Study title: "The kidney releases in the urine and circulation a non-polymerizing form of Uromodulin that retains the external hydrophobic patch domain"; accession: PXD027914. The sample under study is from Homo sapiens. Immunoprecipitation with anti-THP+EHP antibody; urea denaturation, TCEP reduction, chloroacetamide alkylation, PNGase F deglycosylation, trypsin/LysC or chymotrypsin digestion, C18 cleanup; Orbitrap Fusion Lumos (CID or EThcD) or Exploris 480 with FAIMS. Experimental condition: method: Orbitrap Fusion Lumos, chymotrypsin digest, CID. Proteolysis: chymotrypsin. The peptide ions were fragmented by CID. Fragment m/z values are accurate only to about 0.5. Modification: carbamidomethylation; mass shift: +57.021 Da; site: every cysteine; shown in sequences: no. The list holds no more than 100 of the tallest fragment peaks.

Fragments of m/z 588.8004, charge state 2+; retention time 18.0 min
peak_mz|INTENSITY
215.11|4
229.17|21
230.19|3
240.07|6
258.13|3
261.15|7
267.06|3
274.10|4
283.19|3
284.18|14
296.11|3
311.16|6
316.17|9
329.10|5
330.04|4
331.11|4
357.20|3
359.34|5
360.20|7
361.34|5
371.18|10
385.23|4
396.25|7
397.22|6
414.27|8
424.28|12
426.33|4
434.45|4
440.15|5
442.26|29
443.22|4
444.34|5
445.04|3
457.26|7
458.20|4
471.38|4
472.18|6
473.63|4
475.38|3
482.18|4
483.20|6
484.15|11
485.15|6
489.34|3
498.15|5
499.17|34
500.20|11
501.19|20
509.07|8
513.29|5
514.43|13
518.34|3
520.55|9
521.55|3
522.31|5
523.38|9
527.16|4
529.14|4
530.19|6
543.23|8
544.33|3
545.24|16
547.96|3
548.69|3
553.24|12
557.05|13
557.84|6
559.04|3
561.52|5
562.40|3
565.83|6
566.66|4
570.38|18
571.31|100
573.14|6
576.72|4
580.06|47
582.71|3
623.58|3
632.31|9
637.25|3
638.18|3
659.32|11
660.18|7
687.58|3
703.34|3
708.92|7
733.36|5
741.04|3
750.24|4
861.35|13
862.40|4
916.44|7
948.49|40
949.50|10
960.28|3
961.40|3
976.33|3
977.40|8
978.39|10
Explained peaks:
| m/z | ion |
|---|---|
| 229.17 | y_2 |
| 316.17 | y_3 |
| 444.34 | y_4 |
| 545.24 | y_5 |
| 659.32 | y_6 |
| 916.44 | y_8 |
| 261.15 | b_2 |
| 632.31 | b_5 |
| 733.36 | b_6 |
| 861.35 | b_7 |
| 948.49 | b_8 |
| 523.38 | b_9 2+ |
| 501.19 | b_4-NH3 |
| 580.06 | p-H2O 2+ |
| 862.40 | b_7 13C |
| 949.50 | b_8 13C |
Proposed sequence: M[Oxidation]IEQNTKSPL
Match confidence: secure, 99%
Close rivals: none in contention
Formula: C49H85N13O18S
Error: +0.5 ppm
Explained intensity: 28%
Bond coverage: 7 of 9
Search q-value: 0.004
Source protein: Alpha-1-antitrypsin (SERPINA1, P01009)
Species: Homo sapiens
Precursor neutral mass: 1175.586 Da